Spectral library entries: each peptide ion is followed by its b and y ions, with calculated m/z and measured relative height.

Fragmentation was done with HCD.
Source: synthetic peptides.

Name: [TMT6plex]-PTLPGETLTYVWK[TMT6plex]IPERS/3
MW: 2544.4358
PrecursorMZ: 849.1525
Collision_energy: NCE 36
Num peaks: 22
262.151 39 y2
479.798 15 y6(2+)
488.246 100 y4
572.837 29 y7(2+)
601.330 32 y5
622.372 21 y8(2+)
703.903 37 y9(2+)
754.427 23 y10(2+)
810.969 50 y11(2+)
925.519 66 b7
958.588 40 y6
973.064 31 b13(2+)
1029.606 29 b14(2+)
1038.603 16 b8
1059.594 8 y16(2+)
1139.651 18 b9
1142.653 11 b16(2+)
1144.668 66 y7
1243.736 24 y8
1401.783 8 b11
1406.799 19 y9
1507.847 11 y10

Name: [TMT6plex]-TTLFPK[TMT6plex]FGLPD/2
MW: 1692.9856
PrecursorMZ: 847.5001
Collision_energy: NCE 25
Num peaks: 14
231.098 5 y2
331.218 5 b1
432.266 3 b2
545.350 8 b3
573.868 4 b6(2+)
647.402 9 b7(2+)
675.913 8 b8(2+)
692.418 15 b4
732.455 100 b9(2+)
780.981 4 b10(2+)
1002.582 10 y7
1149.651 4 y8
1363.782 1 y10
1463.903 1 b9

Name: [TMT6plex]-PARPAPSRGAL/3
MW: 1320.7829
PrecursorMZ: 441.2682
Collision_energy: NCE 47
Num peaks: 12
132.102 58 y1
203.139 12 y2
277.684 31 b3(2+)
326.211 5 b4(2+)
327.223 6 b1
361.729 38 b5(2+)
398.260 100 b2
453.772 16 b7(2+)
503.294 24 y5
600.346 69 y6
671.383 22 y7
768.436 62 y8

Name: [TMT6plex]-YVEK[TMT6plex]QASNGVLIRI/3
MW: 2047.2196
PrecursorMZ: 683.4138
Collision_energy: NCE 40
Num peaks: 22
132.102 7 y1
288.203 21 y2
393.234 68 b1
401.287 10 y3
489.805 19 b4(2+)
492.302 22 b2
553.834 31 b5(2+)
589.353 30 b6(2+)
621.345 23 b3
632.869 25 b7(2+)
670.461 39 y6
689.890 26 b8(2+)
714.448 12 y11(2+)
718.401 100 b9(2+)
767.935 63 b10(2+)
778.970 7 y12(2+)
824.477 28 b11(2+)
828.504 18 y13(2+)
871.536 15 y8
881.019 18 b12(2+)
942.573 14 y9
1070.632 13 y10

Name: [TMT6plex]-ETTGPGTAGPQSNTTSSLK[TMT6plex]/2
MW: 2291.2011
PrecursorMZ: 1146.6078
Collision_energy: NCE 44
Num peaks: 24
359.213 100 b1
376.276 86 y1
460.260 70 b2
489.360 31 y2
561.308 52 b3
576.392 29 y3
618.330 67 b4
663.424 35 y4
715.382 6 b5
764.472 26 y5
772.404 32 b6
865.519 17 y6
873.452 37 b7
944.489 25 b8
979.562 10 y7
1001.510 27 b9
1066.594 14 y8
1194.653 3 y9
1226.621 4 b11
1291.706 7 y10
1313.653 3 b12
1348.727 8 y11
1419.764 4 y12
1427.696 2 b13

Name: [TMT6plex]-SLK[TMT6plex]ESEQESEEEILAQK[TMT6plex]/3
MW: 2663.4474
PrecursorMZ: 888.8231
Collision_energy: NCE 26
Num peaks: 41
317.202 5 b1
376.276 27 y1
394.276 3 b3(2+)
430.286 3 b2
458.797 8 b4(2+)
502.313 5 b5(2+)
504.334 31 y2
566.834 16 b6(2+)
575.371 58 y3
630.864 17 b7(2+)
688.456 49 y4
695.385 30 b8(2+)
738.901 16 b9(2+)
787.544 3 b3
801.540 19 y5
803.422 30 b10(2+)
867.944 43 b11(2+)
916.587 4 b4
930.582 13 y6
932.465 100 b12(2+)
989.007 36 b13(2+)
1003.619 2 b5
1045.549 17 b14(2+)
1059.625 10 y7
1081.068 7 b15(2+)
1118.091 2 y15(2+)
1132.661 6 b6
1145.097 3 b16(2+)
1174.634 1 y16(2+)
1188.667 5 y8
1260.720 4 b7
1275.699 10 y9
1389.763 3 b8
1404.742 3 y10
1476.795 2 b9
1532.801 2 y11
1605.837 2 b10
1734.880 2 b11
1748.875 3 y13
1863.922 4 b12
1977.006 1 b13

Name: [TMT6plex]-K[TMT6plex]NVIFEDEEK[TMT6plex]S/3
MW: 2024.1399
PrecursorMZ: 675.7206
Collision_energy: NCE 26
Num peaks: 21
294.218 6 b1(2+)
351.239 10 b2(2+)
400.773 69 b3(2+)
457.315 100 b4(2+)
463.308 19 y2
530.850 42 b5(2+)
556.769 3 y7(2+)
587.428 1 b1
592.350 15 y3
595.371 40 b6(2+)
652.884 58 b7(2+)
701.471 1 b2
717.406 16 b8(2+)
721.393 22 y4
781.927 10 b9(2+)
800.539 2 b3
836.420 14 y5
913.624 3 b4
965.462 10 y6
1112.531 20 y7
1225.615 5 y8

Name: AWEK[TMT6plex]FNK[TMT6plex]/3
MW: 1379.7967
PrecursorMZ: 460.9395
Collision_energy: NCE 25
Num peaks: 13
245.663 3 y2(2+)
258.124 39 b2
319.197 3 y3(2+)
372.716 19 b4(2+)
376.276 50 y1
387.166 5 b3
446.250 8 b5(2+)
490.319 86 y2
497.826 52 y4(2+)
562.347 100 y5(2+)
637.387 30 y3
655.387 3 y6(2+)
744.424 4 b4